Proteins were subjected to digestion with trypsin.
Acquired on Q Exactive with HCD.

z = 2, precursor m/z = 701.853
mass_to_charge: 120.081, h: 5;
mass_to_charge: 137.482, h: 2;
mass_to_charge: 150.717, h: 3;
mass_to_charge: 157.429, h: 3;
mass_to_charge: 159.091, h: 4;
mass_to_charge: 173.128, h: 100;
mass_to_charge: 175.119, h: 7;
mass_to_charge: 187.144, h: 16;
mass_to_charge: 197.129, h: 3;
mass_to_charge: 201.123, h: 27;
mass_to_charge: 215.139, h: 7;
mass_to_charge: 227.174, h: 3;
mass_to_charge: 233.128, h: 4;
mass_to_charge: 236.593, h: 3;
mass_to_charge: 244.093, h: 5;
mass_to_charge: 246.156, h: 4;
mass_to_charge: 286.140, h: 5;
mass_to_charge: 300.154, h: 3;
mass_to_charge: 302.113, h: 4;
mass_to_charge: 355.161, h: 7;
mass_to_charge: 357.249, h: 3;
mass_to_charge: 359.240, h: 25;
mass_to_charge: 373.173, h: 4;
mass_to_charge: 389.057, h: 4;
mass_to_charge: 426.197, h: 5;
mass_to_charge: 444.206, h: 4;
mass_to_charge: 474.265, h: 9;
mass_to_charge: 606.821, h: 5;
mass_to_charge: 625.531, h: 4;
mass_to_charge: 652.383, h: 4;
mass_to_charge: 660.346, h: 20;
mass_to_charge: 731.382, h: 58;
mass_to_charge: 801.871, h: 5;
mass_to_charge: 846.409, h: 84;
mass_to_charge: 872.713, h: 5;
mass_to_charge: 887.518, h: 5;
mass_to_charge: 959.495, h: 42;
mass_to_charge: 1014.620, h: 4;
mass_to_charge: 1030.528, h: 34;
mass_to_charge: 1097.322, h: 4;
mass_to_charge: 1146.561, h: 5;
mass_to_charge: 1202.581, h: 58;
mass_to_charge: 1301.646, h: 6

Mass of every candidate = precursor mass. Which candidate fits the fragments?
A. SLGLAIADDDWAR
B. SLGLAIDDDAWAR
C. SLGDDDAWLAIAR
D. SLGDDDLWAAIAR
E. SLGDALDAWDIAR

SLGDALDAWDIAR (E).

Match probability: 0.99
Annotation: immonium W 159.091; a2 173.128; y1 175.119; b2 201.123; int GDA 244.093; y2 246.156; int LGD 286.140; int DAL 300.154; int WD 302.113; b4-18 355.161; y3 359.240; b4 373.173; b5-18 426.197; b5 444.206; y4 474.265; y5 660.346; y6 731.382; y7 846.409; y8 959.495; y9 1030.528; y11 1202.581